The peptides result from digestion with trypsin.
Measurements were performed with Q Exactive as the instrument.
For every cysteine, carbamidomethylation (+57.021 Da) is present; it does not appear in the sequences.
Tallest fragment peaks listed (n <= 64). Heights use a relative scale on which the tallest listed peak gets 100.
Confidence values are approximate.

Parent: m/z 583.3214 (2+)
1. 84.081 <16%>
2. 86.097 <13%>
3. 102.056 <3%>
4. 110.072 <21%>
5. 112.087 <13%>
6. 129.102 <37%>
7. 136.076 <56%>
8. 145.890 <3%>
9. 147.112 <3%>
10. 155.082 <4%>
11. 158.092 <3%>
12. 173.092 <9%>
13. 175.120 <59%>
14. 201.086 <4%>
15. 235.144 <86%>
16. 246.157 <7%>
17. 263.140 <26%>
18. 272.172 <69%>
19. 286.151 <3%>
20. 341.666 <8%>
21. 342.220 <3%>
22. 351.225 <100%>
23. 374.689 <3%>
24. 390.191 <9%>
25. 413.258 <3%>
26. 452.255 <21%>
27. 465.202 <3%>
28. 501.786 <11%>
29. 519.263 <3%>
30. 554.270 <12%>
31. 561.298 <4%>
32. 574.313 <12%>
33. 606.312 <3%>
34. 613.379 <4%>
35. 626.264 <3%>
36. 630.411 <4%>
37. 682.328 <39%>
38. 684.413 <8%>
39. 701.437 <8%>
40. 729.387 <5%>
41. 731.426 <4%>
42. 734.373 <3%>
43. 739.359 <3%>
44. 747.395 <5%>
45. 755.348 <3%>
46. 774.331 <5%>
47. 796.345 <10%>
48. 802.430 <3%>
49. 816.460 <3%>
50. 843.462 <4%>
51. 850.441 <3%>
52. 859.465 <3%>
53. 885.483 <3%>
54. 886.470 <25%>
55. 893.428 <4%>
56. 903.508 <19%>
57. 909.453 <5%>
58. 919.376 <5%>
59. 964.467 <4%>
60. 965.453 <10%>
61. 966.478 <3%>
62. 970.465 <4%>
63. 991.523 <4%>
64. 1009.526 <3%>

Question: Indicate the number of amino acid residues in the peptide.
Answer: The peptide has 10 residues.

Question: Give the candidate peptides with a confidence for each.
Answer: YVSDATVVRR
Posterior probability: 99%

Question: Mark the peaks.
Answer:
- y6^2+, 351.225
- a2, 235.144
- y1, 175.120
- imm. Y, 136.076
- b2, 263.140
- y8-NH3, 886.470
- y8^2+, 452.255
- y8, 903.508
- imm. R-NH3, 112.087
- p-H2O^2+, 574.313
- y9^2+, 501.786
- int. AT, 173.092
- y6-NH3, 684.413
- y6, 701.437
- b9, 991.523
- y5, 630.411
- int. AT-H2O, 155.082
- y5-NH3, 613.379
- y1-NH3, 158.092
- y3-NH3, 413.258
- y8-H2O, 885.483
- y7, 816.460
- y6-H2O^2+, 342.220
- b4, 465.202

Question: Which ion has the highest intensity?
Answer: m/z 351.225 is assigned as y6^2+, that is, the last 6 residues (ATVVRR), charge 2+.